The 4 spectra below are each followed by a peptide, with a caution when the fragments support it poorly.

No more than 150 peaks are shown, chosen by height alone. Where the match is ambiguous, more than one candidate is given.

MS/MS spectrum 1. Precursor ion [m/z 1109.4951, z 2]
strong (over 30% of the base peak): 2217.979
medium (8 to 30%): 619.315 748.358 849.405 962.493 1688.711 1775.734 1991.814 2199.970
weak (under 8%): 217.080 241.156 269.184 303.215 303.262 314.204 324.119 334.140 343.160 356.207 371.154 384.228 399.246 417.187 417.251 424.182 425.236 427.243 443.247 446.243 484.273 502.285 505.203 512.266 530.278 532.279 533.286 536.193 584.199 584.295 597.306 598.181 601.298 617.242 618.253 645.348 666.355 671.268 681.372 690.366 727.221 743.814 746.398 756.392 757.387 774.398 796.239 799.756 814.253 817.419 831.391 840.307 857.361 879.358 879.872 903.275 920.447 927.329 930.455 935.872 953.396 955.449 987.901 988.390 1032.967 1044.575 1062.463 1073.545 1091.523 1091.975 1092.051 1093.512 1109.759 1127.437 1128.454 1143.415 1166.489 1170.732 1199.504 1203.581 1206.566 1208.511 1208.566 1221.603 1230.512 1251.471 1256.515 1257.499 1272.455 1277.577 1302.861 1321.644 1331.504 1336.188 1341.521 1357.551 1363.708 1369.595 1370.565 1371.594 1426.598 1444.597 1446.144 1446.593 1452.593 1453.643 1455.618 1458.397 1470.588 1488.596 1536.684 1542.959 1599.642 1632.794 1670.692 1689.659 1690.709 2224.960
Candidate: LLSESPFSC(+47.98)DELTESDNKR, probable
PTMs: trioxidation on C9
Species: Mus musculus
Annotated peaks: SE internal (217.080) | y2 (303.215) | b3 (314.204) | y3-H2O (399.246) | y3 (417.251) | b4-H2O (425.236) | b4 (443.247) | a5 (502.285) | b5-H2O (512.266) | b5 (530.278) | y4 (532.279) | PFSC(+47.98)D internal (598.181) | y5-H2O (601.298) | y5 (619.315) | PFSC(+47.98)DE internal (727.221) | y6 (748.358) | b7-H2O (756.392) | b7 (774.398) | y7-H2O (831.391) | y7 (849.405) | y15-H2O^2 (879.358) | y15-NH3^2 (879.872) | y8 (962.493) | y17-NH3^2 (987.901) | y9 (1091.523) | b10 (1127.437) | y10 (1206.566) | b11 (1256.515) | y11 (1357.551) | b12 (1369.595) | y12-H2O (1426.598) | y12 (1444.597) | b13-H2O (1452.593) | b14 (1599.642) | y14-H2O (1670.692) | y14 (1688.711) | y15 (1775.734) | y17 (1991.814) | p (2217.979)

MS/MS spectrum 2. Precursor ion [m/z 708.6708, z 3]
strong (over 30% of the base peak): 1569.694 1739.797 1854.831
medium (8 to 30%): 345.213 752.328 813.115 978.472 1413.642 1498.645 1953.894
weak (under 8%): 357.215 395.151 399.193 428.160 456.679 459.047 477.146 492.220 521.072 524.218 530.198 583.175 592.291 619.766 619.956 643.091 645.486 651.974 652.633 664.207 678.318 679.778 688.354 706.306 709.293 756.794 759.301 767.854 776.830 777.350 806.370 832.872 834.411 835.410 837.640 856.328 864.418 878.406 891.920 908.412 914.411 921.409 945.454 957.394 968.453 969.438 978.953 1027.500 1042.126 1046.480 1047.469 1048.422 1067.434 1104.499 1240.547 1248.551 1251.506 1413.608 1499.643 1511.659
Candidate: AVVN(+0.98)GLASGNHGPDKDMDPTK, probable
PTMs: deamidation on N4
Species: Mus musculus
Annotated peaks: y3 (345.213) | y19^3 (651.974) | y6 (706.306) | y15-NH3^2 (776.830) | y7 (834.411) | y19-H2O^2 (968.453) | y9 (1046.480) | y11 (1240.547) | y14 (1498.645) | y14+i (1499.643) | y15 (1569.694) | y17 (1739.797) | y18 (1854.831) | y19 (1953.894)

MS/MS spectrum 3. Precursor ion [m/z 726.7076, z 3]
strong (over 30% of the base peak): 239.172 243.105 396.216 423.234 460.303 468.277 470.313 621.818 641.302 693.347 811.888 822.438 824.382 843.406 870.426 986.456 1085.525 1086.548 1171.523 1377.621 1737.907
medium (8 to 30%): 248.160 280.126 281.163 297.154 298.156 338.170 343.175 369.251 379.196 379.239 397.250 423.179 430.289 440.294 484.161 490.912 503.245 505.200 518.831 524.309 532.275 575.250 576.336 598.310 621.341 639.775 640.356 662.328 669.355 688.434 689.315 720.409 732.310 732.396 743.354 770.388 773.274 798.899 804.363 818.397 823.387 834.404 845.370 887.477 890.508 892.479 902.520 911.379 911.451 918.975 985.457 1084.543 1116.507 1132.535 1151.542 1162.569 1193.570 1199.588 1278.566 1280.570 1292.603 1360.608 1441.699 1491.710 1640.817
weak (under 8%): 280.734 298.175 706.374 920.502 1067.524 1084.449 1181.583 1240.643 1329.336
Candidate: QNVVPTVVAVGGDVDMDVLTK plus a sodium ion in place of a proton (+21.982 Da), site not determined, uncertain
Annotated peaks: b2 (243.105) | y2 (248.160) | b4-H2O (423.234) | y4 (460.303) | b6-H2O (621.341) | y6 (706.374) | b7-H2O (720.409) | y15^2 (770.388) | b9-H2O (890.508) | y18^2 (918.975) | y11 (1171.523) | y16 (1640.817)

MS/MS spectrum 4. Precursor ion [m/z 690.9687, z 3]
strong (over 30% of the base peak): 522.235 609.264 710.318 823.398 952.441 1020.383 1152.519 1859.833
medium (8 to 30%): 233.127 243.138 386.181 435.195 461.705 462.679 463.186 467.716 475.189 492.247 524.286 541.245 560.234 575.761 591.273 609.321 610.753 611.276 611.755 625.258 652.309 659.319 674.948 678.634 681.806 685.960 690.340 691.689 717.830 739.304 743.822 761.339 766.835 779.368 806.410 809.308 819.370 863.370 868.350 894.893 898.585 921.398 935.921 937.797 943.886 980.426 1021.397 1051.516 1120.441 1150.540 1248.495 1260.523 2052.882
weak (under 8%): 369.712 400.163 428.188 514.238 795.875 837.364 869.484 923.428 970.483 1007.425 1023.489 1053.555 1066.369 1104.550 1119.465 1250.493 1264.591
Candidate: IAS(+79.97)EMAHEAVELTSSEMR, probable
PTMs: phosphorylation on S3
Annotated peaks: y3 (435.195) | b9-H3PO4^2 (461.705) | y8-H2O^2 (467.716) | b5-H3PO4 (514.238) | y4 (522.235) | b10^2 (560.234) | b11-H3PO4^2 (575.761) | y5 (609.264) | y6 (710.318) | y14^2 (795.875) | y7 (823.398) | y16-H3PO4^2 (894.893) | y16^2 (943.886) | y8 (952.441) | b9 (1020.383) | y9 (1051.516) | y10-H2O (1104.550) | b10 (1119.465) | b11-H3PO4 (1150.540) | b11 (1248.495) | y17-H3PO4 (1859.833)

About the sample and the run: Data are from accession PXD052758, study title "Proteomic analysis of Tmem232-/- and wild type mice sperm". Taxonomy: Mus musculus. Digestion: trypsin. The data come from timsTOF Pro. Processing: isotope clusters collapsed and converted to charge 1; other peaks left as measured.